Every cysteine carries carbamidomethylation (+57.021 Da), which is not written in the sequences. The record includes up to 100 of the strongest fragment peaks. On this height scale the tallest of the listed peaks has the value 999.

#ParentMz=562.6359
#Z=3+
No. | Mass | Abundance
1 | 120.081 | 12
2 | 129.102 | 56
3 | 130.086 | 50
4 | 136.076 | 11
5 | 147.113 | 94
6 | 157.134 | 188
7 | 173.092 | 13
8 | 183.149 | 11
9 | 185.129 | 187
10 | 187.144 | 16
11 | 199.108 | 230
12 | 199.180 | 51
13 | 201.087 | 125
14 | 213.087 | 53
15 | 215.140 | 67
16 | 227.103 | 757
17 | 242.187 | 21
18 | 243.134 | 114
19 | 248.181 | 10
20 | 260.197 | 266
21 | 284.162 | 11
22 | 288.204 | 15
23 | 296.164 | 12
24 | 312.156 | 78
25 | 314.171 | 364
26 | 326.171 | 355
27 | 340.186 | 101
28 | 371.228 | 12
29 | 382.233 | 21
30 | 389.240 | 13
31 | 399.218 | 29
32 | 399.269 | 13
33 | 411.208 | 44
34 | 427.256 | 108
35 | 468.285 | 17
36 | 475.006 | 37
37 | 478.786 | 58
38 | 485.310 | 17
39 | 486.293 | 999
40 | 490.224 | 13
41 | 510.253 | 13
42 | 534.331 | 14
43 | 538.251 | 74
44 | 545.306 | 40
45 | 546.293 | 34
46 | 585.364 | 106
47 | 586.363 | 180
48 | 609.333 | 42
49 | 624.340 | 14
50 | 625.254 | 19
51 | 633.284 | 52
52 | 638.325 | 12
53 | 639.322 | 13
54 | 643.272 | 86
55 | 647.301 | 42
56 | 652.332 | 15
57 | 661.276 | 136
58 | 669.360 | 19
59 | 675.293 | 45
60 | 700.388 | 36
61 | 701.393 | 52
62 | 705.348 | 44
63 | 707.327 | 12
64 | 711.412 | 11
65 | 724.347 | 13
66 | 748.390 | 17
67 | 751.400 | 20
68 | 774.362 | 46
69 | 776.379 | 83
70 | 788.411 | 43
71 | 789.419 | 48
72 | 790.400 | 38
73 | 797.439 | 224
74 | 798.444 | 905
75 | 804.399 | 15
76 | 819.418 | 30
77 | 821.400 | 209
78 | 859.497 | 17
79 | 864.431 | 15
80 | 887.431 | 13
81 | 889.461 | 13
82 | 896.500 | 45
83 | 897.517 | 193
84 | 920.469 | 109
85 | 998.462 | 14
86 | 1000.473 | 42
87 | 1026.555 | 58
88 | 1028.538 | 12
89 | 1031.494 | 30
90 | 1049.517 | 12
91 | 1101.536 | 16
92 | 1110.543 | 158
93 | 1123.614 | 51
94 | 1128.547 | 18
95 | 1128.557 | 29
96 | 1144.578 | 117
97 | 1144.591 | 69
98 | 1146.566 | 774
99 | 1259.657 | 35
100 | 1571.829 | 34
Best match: LAELIPEVPDVPELK, carrying an aluminium ion in place of three protons (+23.958 Da) at an undetermined site
Est. probability: 0.90
Competing matches: none found
Matched peaks: y(1) (147.113), y(2) (260.197), y(3) (389.240), y(4) (486.293), y(5) (585.364), y(6) (700.388), y(7) (797.439), y(8) (896.500), y(9) (1049.517), y(10) (1146.566), y(11) (1259.657), y(13)++ (751.400), b(2) (185.129), b(3) (314.171), b(4) (427.256), b(7) (790.400), b(8) (889.461), b(10) (1101.536), y(1)-H2O (129.102), y(1)-NH3 (130.086), y(2)-H2O (242.187), y(3)-H2O (371.228), y(4)-H2O (468.285), y(9)-H2O (1031.494), y(10)-H2O (1128.547), b(3)-H2O (296.164), a(2) (157.134), internal-VPD (312.156), internal-VPE (326.171), internal-PEL (340.186), internal-PDVPE (538.251), internal-PE(+23.96)VPDV (661.276)

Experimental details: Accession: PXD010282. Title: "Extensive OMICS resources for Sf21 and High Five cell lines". The study's record names Spodoptera frugiperda and Trichoplusia ni. Sample details: strain: High Five; material: cells; extract: tryptic peptides, high pH reversed-phase prefractionated; method: MaxQuant Andromeda peak list, HCD FTMS. Enzyme used for proteolysis: trypsin. Where isotope peaks gave a fragment's charge, it was converted to its singly charged m/z.